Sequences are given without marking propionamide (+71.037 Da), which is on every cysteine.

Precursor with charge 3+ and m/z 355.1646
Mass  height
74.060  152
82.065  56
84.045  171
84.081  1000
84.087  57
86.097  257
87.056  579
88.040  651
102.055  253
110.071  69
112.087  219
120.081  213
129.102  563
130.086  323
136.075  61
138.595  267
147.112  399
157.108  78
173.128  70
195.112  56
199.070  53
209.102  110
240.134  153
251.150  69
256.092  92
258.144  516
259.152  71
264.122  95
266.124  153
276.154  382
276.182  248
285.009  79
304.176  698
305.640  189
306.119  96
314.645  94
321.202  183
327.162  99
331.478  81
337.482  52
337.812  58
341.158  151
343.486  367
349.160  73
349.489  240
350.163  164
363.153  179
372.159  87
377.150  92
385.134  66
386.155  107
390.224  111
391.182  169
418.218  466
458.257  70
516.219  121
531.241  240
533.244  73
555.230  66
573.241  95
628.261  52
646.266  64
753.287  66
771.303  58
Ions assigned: 147.112 = y1+ +K | 74.060 = y1++ | 276.154 = y2+ +E | 391.182 = y3+ +D | 531.241 = y5+ +GT[Dehydrated] | 266.124 = y5++ | 646.266 = y6+ +D | 304.176 = b2+ +RF | 418.218 = b3+ +N | 533.244 = b4+ +D | 129.102 = y1-H2O+ | 130.086 = y1-NH3+ | 258.144 = y2-H2O+ | 628.261 = y6-H2O+ | 516.219 = b4-NH3+ | 573.241 = b5-NH3+ | 771.303 = b7-NH3+ | 386.155 = b7-NH3++ | 276.182 = a2+ | 390.224 = a3+ | 349.160 = p-H2O+++ | 349.489 = p-NH3+++ | 199.070 = int. T[Dehydrated]D | 256.092 = int. DGT[Dehydrated] | 385.134 = int. GT[Dehydrated]DE | 84.045 = immonium E-H2O | 84.081 = immonium K-NH3 | 87.056 = immonium N | 88.040 = immonium D | 102.055 = immonium E | 112.087 = immonium R-NH3 | 120.081 = immonium F
Possible identities: {"RFNDGT[Dehydrated]DEK": 0.80, "RFNDGTD[Dehydrated]EK": 0.05, "anything else": 0.15}
Positional isomers that this scan does not fully resolve.
Taxon: Bos taurus; Measured neutral mass: 1062.472 Da

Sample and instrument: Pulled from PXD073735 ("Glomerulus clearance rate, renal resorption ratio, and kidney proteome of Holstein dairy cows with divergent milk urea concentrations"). The analysed material came from Bos taurus. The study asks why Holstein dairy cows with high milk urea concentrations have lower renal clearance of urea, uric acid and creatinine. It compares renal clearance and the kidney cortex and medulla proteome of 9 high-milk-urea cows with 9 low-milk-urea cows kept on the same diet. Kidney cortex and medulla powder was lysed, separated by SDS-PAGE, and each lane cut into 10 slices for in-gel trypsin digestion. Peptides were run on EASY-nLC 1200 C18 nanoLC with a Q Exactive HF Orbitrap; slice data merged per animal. Conditions of this sample: strain: German Holstein; material: kidney cortex and medulla; medium: total mixed ration, 15% crude protein. Digest: trypsin. The peptides were measured on Q Exactive HF.